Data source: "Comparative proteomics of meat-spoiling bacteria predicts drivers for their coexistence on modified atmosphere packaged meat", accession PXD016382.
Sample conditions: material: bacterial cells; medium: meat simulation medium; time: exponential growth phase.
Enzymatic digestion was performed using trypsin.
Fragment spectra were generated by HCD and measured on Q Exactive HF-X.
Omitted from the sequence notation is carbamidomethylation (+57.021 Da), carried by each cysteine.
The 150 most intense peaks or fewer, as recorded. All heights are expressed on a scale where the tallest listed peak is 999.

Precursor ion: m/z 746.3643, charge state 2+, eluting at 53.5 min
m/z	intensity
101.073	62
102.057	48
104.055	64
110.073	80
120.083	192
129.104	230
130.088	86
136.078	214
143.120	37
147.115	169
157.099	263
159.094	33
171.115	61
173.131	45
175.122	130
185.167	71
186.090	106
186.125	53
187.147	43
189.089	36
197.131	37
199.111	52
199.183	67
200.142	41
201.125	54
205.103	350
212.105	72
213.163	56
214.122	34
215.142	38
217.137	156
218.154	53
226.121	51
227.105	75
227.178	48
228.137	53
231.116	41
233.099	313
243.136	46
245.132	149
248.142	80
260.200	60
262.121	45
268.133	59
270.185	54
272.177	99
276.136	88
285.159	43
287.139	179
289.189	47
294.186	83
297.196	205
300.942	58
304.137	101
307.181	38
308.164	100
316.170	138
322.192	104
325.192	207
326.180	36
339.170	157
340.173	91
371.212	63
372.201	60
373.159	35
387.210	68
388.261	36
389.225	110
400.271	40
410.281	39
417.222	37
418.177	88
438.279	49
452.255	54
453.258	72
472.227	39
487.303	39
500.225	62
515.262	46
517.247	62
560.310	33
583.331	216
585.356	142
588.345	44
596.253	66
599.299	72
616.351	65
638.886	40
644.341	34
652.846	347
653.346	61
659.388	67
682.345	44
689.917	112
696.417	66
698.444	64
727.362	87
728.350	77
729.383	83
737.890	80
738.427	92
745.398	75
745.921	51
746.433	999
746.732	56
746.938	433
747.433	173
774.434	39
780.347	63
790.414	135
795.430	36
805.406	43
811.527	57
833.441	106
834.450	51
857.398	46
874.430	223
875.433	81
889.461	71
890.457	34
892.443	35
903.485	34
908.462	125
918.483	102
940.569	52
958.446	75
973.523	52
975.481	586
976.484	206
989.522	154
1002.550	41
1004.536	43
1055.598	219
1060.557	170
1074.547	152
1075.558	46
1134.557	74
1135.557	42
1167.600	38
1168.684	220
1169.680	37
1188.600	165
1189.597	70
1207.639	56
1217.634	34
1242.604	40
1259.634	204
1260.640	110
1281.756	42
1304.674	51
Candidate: TMANVTFQNYFR [99%]
Mods: none
Precursor error: +11.0 ppm
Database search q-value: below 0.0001
Protein match: Protein translocase subunit SecA (secA, A0A2R7ZY25)
Organism: Carnobacterium divergens
Order not fixed by the main ion series: T1-M2, N9-Y10
Ions assigned: 975.481 y7, 205.103 a2, 233.099 b2, 874.430 y6, 136.078 imm(Y), 976.484 y7+i, 1259.634 y10, 120.083 imm(F), 1188.600 y9, 1074.547 y8, 175.122 y1, 1260.640 y10+i, 322.192 y2, 304.137 b3, 418.177 b4, 727.362 y5, 875.433 y6+i, 958.446 y7-NH3, 599.299 y4, 1189.597 y9+i, 104.055 imm(M), 101.073 imm(Q), 517.247 b5, 500.225 b5-NH3, 857.398 y6-NH3, 1075.558 y8+i, 285.159 int ANV, 1242.604 y10-NH3